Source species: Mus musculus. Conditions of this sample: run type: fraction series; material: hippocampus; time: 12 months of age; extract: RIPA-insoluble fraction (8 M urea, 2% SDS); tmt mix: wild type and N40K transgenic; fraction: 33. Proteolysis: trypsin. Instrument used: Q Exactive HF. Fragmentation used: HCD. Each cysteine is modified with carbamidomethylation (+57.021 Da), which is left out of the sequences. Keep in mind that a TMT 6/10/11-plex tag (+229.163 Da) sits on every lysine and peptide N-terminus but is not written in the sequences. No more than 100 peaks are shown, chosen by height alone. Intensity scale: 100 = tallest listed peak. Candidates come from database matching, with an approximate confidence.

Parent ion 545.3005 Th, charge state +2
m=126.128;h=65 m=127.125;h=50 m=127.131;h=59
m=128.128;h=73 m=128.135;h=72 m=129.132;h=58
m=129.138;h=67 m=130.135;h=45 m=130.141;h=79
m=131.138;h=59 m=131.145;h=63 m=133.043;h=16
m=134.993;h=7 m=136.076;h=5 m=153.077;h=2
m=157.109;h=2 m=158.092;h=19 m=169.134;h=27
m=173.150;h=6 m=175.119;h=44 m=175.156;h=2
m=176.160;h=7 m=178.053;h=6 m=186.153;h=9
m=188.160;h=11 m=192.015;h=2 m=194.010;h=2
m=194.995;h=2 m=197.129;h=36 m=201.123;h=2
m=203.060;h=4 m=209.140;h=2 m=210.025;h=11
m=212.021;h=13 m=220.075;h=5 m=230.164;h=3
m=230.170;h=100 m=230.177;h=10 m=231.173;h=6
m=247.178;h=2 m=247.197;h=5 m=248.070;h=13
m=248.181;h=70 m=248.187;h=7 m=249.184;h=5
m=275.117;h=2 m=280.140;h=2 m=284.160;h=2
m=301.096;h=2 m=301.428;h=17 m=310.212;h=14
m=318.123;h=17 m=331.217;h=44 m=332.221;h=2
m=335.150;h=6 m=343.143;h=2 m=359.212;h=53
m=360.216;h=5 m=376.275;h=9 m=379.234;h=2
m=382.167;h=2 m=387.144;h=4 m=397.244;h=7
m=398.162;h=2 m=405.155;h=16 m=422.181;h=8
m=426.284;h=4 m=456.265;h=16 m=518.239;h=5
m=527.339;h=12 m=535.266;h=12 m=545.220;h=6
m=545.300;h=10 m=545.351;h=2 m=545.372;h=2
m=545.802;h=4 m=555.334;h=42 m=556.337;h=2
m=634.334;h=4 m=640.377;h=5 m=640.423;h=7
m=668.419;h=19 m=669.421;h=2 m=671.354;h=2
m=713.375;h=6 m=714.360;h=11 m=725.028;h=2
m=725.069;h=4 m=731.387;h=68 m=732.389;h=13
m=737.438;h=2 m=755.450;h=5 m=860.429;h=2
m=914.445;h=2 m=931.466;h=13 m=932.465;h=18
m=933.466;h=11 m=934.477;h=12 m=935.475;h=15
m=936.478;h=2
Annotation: y(1) +R (175.12), y(2) +C (335.15), y(3) +S (422.18), y(4) +L (535.27), y(5) +V (634.33), y(6) +P (731.39), b(1) +E (359.21), b(2) +P (456.27), b(3) +V (555.33), b(4) +L (668.42), b(5) +S (755.45), y(1)-18 (157.11), y(1)-17 (158.09), y(2)-17 (318.12), y(3)-17 (405.16), y(4)-17 (518.24), y(6)-18 (713.38), y(6)-17 (714.36), b(5)-18 (737.44), a(1) (331.22), a(3) (527.34), a(4) (640.42), parent(2+) (545.30), int PV-28 (169.13), int PV (197.13), int LS (201.12), int SC-28 (220.08), int SC (248.07), int PVL (310.21), int PVLS (397.24), imm C(cam) (133.04), whole tag (230.17), tag reporter (126.13), tag reporter (127.13), tag reporter (127.13), tag reporter (128.13), tag reporter (128.14), tag reporter (129.13), tag reporter (129.14), tag reporter (130.14), tag reporter (130.14), tag reporter (131.14), tag reporter (131.15), whole tag+i (231.17), a(1)+i (332.22), b(1)+i (360.22), parent(2+)+i (545.80), b(3)+i (556.34), b(4)+i (669.42), y(6)+i (732.39)
Candidate: EPVLSCR
Match confidence: 99%
Next best: none
Modifications: only the fixed ones; Molecular formula: C43[13C]4H81N12[15N]O14S; Mass error: +1.2 ppm; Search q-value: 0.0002; Protein match: Ciliary neurotrophic factor receptor subunit alpha (Cntfr, O88507); Location: 111-117; Neutral mass: 1088.586 Da